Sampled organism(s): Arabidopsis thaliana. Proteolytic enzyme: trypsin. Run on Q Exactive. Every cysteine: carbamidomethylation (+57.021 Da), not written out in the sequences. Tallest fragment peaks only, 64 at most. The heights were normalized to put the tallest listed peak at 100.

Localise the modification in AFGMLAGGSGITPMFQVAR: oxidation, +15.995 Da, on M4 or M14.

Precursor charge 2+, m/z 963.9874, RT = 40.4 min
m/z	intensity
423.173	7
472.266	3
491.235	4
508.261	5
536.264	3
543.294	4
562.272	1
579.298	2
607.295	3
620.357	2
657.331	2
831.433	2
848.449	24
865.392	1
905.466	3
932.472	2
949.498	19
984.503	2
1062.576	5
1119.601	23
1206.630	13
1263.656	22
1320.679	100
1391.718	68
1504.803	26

M4 carries the modification: AFGM(ox)LAGGSGITPMFQVAR. y13 at 1320.679, y14 at 1391.718 and y15 at 1504.803 will fit M4 but will not fit M14.

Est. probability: 99%
Peak assignments: 423.173: b4 | 508.261: a5 | 536.264: b5 | 543.294: b6-CH4SO | 579.298: a6 | 607.295: b6 | 620.357: y5 | 831.433: y7-NH3 | 848.449: y7 | 865.392: b10 | 932.472: y8-NH3 | 949.498: y8 | 1062.576: y9 | 1119.601: y10 | 1206.630: y11 | 1263.656: y12 | 1320.679: y13 | 1391.718: y14 | 1504.803: y15